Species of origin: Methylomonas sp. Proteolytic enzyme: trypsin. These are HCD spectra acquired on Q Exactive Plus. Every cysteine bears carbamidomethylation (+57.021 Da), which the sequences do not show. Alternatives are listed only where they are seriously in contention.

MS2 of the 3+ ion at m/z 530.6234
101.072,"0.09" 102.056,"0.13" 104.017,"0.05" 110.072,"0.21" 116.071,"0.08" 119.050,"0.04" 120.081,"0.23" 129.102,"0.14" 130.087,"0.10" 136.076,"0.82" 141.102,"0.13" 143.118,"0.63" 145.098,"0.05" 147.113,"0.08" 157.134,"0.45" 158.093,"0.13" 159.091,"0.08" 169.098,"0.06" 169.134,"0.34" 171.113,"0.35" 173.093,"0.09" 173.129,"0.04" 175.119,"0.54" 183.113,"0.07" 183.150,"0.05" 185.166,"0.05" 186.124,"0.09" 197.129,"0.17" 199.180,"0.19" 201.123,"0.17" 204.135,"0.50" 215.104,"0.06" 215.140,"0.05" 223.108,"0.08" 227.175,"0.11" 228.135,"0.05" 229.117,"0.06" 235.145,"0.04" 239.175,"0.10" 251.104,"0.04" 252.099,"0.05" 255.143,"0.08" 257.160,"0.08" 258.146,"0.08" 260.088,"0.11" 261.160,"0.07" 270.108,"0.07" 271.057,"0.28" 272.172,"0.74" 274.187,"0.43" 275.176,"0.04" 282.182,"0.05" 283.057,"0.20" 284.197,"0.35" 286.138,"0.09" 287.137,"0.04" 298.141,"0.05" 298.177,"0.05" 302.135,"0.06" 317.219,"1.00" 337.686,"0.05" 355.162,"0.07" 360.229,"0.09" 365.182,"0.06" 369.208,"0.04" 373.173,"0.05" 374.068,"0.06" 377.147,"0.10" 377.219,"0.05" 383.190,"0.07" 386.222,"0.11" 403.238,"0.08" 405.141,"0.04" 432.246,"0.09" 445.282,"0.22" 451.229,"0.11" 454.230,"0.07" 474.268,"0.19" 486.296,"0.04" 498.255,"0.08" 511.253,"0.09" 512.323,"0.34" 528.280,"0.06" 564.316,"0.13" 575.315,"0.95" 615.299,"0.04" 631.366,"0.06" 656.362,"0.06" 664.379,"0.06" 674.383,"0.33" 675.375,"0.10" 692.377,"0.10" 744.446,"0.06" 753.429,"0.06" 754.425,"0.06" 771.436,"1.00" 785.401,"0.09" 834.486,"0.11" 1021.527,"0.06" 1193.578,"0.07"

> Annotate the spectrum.
* 175.119 = y1 +R
* 274.187 = y2 +V
* 474.268 = y4 +AE
* 575.315 = y5 +T
* 674.383 = y6 +V
* 771.436 = y7 +P
* 386.222 = y7(2+)
* 1021.527 = y9 +SY
* 1193.578 = y11 +GD
* 171.113 = b2 +GL
* 284.197 = b3 +L
* 656.362 = b7
* 158.093 = y1-NH3
* 257.160 = y2-NH3
* 753.429 = y7-H2O
* 377.219 = y7-H2O(2+)
* 143.118 = a2
* 260.088 = int. GDS
* 286.138 = int. LGD
* 298.177 = int. PVT
* 302.135 = int. TAE
* 373.173 = int. LGDS
* 498.255 = int. PVTAE
* 102.056 = E immonium
* 136.076 = Y immonium

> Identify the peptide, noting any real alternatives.
GLLLGDSYPVTAEVR
Posterior probability: 0.99

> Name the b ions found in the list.
b2, b3 and b7.

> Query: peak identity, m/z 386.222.
mz=386.222; ion=y7(2+); description=the last 7 residues (PVTAEVR), charge 2+